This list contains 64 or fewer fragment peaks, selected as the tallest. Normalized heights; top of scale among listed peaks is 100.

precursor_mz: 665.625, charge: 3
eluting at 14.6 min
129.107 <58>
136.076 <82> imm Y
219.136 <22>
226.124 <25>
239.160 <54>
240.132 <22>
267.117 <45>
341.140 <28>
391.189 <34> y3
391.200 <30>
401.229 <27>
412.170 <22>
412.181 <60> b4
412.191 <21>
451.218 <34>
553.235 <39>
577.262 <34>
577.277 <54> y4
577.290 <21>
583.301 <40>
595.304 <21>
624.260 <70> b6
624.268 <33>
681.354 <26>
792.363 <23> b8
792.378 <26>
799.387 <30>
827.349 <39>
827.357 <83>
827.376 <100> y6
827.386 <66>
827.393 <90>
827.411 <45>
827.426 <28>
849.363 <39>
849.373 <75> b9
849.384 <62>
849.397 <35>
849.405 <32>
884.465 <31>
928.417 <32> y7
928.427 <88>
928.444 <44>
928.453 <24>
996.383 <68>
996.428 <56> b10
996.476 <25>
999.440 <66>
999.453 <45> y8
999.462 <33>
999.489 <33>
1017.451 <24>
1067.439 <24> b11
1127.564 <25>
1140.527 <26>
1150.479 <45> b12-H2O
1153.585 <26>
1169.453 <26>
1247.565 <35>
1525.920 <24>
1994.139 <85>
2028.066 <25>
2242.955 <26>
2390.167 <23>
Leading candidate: APQDPDPAGM(ox)ATYSWSRE (firm)
Modifications: oxidation on M10 | Monoisotopic mass: 1993.8476 Da | Explained intensity: 27% | Backbone bonds with an ion: 9 of 17 | Neutral mass: 1993.853 Da | Residues whose order the peaks leave open: A1-D4, P5-D6, P7-A8, Y13-S14, S16-E18

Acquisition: Taxon: Homo sapiens. Conditions of this sample: run type: fraction series; strain: IHW09090; material: HLA-homozygous B lymphoblastoid cells; medium: RPMI with 15% fetal bovine serum and sodium pyruvate; extract: HLA-DQ-bound peptides (SPVL3 antibody affinity eluate); fraction: RP-HPLC fraction 22. Protease digestion: not performed. Mass spectrometer: TripleTOF 5600.